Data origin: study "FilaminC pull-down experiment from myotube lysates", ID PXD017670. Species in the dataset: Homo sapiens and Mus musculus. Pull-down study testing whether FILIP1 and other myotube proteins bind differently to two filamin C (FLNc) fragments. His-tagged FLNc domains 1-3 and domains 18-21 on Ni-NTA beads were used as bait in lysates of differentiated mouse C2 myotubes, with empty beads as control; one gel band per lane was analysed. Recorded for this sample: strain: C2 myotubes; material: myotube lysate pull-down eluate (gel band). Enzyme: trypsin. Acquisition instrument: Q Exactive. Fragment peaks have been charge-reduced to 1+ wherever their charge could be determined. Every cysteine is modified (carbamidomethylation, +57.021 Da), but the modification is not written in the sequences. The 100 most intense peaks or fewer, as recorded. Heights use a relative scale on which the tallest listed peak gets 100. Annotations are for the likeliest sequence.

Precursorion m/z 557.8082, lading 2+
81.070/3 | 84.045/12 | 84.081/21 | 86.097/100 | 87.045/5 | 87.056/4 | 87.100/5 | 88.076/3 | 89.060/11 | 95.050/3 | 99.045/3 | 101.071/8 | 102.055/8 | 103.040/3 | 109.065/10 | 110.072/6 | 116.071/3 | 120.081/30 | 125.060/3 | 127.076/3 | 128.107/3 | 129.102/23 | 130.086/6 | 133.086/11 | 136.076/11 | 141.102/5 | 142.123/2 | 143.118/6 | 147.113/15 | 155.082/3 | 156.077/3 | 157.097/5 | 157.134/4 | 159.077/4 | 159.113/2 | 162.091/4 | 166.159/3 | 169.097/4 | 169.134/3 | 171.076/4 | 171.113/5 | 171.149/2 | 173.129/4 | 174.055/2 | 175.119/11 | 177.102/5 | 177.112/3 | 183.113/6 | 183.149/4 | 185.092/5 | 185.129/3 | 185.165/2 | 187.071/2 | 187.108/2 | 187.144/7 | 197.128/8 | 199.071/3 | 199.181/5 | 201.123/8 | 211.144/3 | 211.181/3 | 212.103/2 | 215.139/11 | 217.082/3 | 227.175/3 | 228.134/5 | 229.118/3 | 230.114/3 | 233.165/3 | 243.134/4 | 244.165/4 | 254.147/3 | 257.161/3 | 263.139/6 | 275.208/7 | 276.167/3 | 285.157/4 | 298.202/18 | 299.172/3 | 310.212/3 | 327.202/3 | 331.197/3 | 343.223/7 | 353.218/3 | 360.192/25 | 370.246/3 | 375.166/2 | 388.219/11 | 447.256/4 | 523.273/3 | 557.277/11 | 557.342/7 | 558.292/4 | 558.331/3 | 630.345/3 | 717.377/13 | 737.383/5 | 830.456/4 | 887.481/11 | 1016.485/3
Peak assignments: [(147.113, "y1"), (331.197, "y3"), (388.219, "y4"), (630.345, "y6"), (717.377, "y7"), (830.456, "y8"), (887.481, "y9"), (228.134, "b3"), (285.157, "b4"), (129.102, "y1-H2O"), (130.086, "y1-NH3"), (87.056, "a2"), (257.161, "a4"), (84.045, "Imm-E-H2O"), (84.081, "Imm-K-NH3"), (86.097, "Imm-L/I"), (102.055, "Imm-E"), (87.100, "Imm-L/I M+1")]
Ranking:
1. GGLGLSIEGPSK	0.98
Mods: none
Formula: C48H83N13O17
Error: -1.0 ppm
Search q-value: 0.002
Specificity: one end was not made by the enzyme